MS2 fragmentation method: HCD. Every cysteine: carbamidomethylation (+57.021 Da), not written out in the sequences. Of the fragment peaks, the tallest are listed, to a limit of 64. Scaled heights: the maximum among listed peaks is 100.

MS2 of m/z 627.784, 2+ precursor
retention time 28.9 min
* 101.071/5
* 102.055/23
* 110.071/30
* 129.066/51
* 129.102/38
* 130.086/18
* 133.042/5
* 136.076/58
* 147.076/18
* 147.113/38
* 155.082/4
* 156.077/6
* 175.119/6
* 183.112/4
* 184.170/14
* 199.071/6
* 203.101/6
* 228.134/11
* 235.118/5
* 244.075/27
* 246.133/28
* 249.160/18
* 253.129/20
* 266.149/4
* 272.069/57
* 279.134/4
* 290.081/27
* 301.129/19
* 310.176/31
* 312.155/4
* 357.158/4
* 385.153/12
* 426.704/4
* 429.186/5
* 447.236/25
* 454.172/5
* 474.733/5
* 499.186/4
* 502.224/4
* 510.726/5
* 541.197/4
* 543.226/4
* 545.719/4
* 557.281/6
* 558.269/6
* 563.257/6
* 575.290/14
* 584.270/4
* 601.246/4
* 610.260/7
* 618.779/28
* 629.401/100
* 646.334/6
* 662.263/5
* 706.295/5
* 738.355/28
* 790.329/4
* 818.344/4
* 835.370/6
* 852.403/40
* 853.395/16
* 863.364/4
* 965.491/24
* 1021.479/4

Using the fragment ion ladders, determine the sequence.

Given a precursor m/z of 627.784 and a charge of 2+, the neutral mass equals 1253.553 Da.

The y-ion series, read from the C-terminus, with a start of 19.018 (water plus a proton):
y1 147.113: +128.095 = K
y2 310.176: +163.063 = Y
y3 447.236: +137.060 = H
y4 575.290: +128.054 = Q
y5 738.355: +163.065 = Y
y6 852.403: +114.048 = N
y7 965.491: +113.088 = L/I
Last y ion to MH+: 289.07 = possibly C(+57.02) + E (order not shown)

Putting the steps together: [289.07 Da]LNYQHYK. This is not a full sequence. L is written for L/I.

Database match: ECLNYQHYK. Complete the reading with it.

Gap 289.07 -> EC(cam) (289.073)
The whole peptide comes to 1253.550 Da, against 1253.553 measured.

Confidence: confident, 99%
Peak annotations:
- 136.08: Y immonium
- 272.07: b2-H2O
- 852.40: y6
- 129.10: y1-H2O
- 147.11: y1
- 310.18: y2
- 110.07: H immonium
- 738.36: y5
- 618.78: parent-H2O²⁺
- 290.08: b2
- 447.24: y3
- 965.49: y7
- 102.06: a1
- 301.13: internal-HY
- 130.09: y1-NH3
- 575.29: y4
- 385.15: b3-H2O
- 228.13: internal-LN
- 835.37: y6-NH3
- 558.27: y4-NH3
- 557.28: y4-H2O
- 563.26: y8²⁺
- 662.26: b5-H2O
- 429.19: internal-YQH
- 474.73: y7-NH3²⁺
- 101.07: Q immonium
- 133.04: C(cam) immonium
- 426.70: y6²⁺
- 545.72: b8-H2O²⁺
- 790.33: b6-H2O